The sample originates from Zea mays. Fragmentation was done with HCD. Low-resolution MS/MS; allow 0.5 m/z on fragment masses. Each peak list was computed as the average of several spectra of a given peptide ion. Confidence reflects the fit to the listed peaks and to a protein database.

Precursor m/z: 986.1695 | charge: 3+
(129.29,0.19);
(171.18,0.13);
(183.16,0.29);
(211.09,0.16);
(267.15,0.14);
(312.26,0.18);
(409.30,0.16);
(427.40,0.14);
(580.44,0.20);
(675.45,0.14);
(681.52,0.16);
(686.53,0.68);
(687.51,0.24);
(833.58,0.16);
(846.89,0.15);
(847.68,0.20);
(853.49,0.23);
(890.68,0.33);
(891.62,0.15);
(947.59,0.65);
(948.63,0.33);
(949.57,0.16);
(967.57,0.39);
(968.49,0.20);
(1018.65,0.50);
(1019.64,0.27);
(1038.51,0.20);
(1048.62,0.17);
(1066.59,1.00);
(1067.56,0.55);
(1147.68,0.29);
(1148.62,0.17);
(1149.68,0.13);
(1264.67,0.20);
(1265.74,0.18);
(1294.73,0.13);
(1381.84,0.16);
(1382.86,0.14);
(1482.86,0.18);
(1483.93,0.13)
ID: HEITVTGDNVPTPITSFEAGGFPSEILK - very high, 99%
PTMs: none
Share of listed intensity explained: 83%
Bonds covered: 15 of 27
Order not fixed by the main ion series: H1-E2, I3-V5, T6-D8, P11-T12, P13-I14, P23-K28
Annotation: 267.15 -> b2; 427.40 -> b8(2+); 580.44 -> b5; 681.52 -> b6 or b13(2+); 686.53 -> y6; 687.51 -> y6+i; 833.58 -> y7; 846.89 -> y16(2+); 853.49 -> b8; 890.68 -> y8; 891.62 -> y8+i; 947.59 -> y9; 948.63 -> y9+i; 967.57 -> b9; 968.49 -> b9+i; 1018.65 -> y10; 1019.64 -> y10+i; 1038.51 -> a10; 1048.62 -> b10-H2O; 1066.59 -> b10; 1067.56 -> b10+i; 1147.68 -> y11; 1148.62 -> y11+i; 1264.67 -> b12; 1265.74 -> b12+i; 1294.73 -> y12; 1381.84 -> y13; 1382.86 -> y13+i; 1482.86 -> y14; 1483.93 -> y14+i